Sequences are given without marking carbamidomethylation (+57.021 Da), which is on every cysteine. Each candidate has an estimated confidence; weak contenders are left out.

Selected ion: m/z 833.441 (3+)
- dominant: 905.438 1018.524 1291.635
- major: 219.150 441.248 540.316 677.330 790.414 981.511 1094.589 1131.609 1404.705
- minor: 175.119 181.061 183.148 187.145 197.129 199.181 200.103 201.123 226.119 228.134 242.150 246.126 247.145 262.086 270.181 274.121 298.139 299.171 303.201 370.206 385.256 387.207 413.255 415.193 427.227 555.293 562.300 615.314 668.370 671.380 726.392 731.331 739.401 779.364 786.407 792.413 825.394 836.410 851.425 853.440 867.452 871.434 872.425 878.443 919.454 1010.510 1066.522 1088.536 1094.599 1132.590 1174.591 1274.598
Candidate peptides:
#1 AAVQAVQAQNLICILDIDMQGVK (99%)
Chemical formula: C107H184N30O34S2 | Monoisotopic mass: 2497.3033 Da | Share of listed intensity explained: 63% | Observed mass: 2497.301 Da
Marked peaks:
m/z 200.103: internal QA
m/z 228.134: internal VQ
m/z 242.150: b3
m/z 246.126: internal IC-CO
m/z 274.121: internal IC
m/z 299.171: internal AVQ
m/z 303.201: y3
m/z 370.206: b4
m/z 387.207: internal LIC
m/z 427.227: internal QAVQ
m/z 441.248: b5
m/z 540.316: b6
m/z 562.300: y5
m/z 668.370: b7
m/z 677.330: y6
m/z 739.401: b8
m/z 790.414: y7
m/z 867.452: b9
m/z 905.438: y8
m/z 981.511: b10
m/z 1018.524: y9
m/z 1094.599: b11
m/z 1131.609: y10
m/z 1274.598: y11-NH3
m/z 1291.635: y11
m/z 1404.705: y12

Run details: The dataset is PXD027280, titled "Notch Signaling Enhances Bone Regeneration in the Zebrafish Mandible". Species of origin: Danio rerio. Sample conditions: material: regenerating mandible tissue. The enzyme used for digestion was trypsin. Tandem mass spectra were obtained on Q Exactive HF. Fragments with a clear isotope pattern were recalculated as singly charged ions.